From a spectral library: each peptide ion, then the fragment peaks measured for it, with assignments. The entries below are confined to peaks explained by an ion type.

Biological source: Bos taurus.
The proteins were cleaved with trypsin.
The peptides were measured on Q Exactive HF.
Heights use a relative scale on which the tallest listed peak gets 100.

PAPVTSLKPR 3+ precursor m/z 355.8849
86.10 | 100 L/I immonium
141.10 | 97 a2
701.43 | 71 y6
169.13 | 65 int. PV-CO
449.28 | 57 y8++
169.10 | 49 b2
197.13 | 34 int. PV
272.17 | 27 y2
600.38 | 24 y5
84.08 | 23 K-NH3 immonium
484.80 | 18 y9++
175.12 | 17 y1
351.22 | 17 y6++
299.86 | 15 y8+++
400.27 | 14 y3
513.35 | 14 y4
800.50 | 13 y7
400.75 | 11 y7++
298.17 | 11 int. PVT
440.77 | 7 y8-H2O++ 13C
440.27 | 7 y8-H2O++
280.16 | 5 int. PVT-H2O
300.69 | 5 y5++
201.12 | 4 int. VT
183.11 | 4 int. VT-H2O
391.75 | 4 y7-H2O++
173.13 | 4 int. VT-CO
74.06 | 4 T immonium
448.25 | 3 b5-H2O
255.14 | 3 y2-NH3
112.09 | 3 R-NH3 immonium
Confidence: firm, 99%